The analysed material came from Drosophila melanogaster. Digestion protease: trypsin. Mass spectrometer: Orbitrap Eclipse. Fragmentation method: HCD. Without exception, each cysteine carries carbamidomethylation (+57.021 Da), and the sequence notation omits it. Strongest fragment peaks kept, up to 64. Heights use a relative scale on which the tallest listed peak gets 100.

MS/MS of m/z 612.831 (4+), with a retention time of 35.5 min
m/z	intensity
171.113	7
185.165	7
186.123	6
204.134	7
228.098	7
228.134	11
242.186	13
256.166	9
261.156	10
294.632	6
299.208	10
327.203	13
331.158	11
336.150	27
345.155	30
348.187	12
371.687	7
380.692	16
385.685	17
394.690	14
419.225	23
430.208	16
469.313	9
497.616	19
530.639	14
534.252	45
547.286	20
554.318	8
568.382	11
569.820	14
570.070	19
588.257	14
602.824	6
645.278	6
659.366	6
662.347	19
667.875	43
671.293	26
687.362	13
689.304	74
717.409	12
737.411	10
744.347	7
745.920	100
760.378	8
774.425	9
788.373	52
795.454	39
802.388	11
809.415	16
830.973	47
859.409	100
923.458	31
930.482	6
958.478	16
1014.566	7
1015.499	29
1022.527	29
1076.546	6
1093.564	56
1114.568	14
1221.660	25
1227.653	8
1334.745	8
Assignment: MEPVMSLALAAHGPPSILEPLFK [about even]
Measured neutral mass: 2447.295 Da
Fragment ions: {"204.134": "y3²⁺", "256.166": "int. ALA", "327.203": "int. ALAA", "530.639": "y15³⁺", "554.318": "y16³⁺", "588.257": "b5", "659.366": "y12-NH3²⁺", "667.875": "y12²⁺", "788.373": "b7", "795.454": "y15²⁺", "830.973": "y16²⁺", "859.409": "b8", "1114.568": "b11", "1334.745": "y12"}